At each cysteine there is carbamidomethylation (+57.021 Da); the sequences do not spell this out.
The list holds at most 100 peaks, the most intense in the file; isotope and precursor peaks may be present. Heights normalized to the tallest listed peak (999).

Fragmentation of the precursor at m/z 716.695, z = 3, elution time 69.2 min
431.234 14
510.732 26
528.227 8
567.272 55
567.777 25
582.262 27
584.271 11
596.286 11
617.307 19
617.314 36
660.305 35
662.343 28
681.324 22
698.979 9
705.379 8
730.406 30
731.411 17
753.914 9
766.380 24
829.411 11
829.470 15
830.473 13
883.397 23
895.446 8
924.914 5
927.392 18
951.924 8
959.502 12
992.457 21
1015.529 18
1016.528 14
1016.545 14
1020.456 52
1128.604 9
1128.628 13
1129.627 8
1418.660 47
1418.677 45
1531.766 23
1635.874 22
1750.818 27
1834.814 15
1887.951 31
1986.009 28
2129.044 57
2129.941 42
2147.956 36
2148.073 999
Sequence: YPDHEVAAHLGEVLWAQGR
Confidence in the match: very strong
Mods: none
Molecular formula: C97H142N28O28
Monoisotopic mass: 2147.0548 Da
Matched intensity: 78%
Backbone bonds with an ion: 11 of 18
Observed mass: 2147.063 Da
Order not shown by the fragments: D3-H4, V6-A8, G11-E12, A16-R19
Peaks accounted for:
m/z 431.234: y4
m/z 510.732: b9 2+
m/z 567.272: b10 2+
m/z 567.777: b10 2+ M+1
m/z 617.314: y5
m/z 660.305: b12 2+
m/z 662.343: y18 3+
m/z 730.406: y6
m/z 731.411: y6 M+1
m/z 753.914: y14 2+
m/z 766.380: b14 2+
m/z 829.470: y7
m/z 830.473: y7 M+1
m/z 883.397: b8
m/z 992.457: a9
m/z 1015.529: y9
m/z 1016.528: y9 M+1
m/z 1020.456: b9
m/z 1128.628: y10
m/z 1129.627: y10 M+1
m/z 1418.677: b13
m/z 1531.766: b14
m/z 1635.874: y15
m/z 1887.951: y17
m/z 2148.073: parent

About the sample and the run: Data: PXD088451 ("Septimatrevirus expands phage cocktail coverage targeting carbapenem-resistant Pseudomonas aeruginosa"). Digestion enzyme: trypsin. For these measurements the instrument was timsTOF HT.